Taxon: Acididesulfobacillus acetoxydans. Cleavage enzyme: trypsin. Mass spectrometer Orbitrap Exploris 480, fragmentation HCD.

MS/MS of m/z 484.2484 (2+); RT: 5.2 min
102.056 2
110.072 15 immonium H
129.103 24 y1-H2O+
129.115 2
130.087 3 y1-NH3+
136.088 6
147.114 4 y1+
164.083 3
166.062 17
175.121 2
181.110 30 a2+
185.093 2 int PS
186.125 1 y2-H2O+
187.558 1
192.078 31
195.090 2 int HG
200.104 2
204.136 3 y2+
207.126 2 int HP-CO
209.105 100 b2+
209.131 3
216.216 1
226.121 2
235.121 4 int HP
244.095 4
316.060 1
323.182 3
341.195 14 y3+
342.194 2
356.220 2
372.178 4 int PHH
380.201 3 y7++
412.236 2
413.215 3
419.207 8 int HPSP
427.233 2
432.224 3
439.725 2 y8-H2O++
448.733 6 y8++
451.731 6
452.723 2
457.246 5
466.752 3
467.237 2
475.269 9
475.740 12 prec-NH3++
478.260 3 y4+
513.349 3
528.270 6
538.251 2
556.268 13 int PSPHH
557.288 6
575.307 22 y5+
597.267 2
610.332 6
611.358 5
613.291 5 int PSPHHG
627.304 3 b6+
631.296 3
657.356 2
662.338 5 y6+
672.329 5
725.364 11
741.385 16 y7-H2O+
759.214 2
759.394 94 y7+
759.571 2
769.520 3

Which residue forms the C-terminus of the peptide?
Lysine (K).

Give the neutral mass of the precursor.
(m/z − 1.00728) × 2 = 966.482 Da.

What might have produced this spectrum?
AHPSPHHGK, confident, 99%

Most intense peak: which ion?
m/z 209.105 is labelled b2+, which refers to the first 2 residues (AH), charge 1+.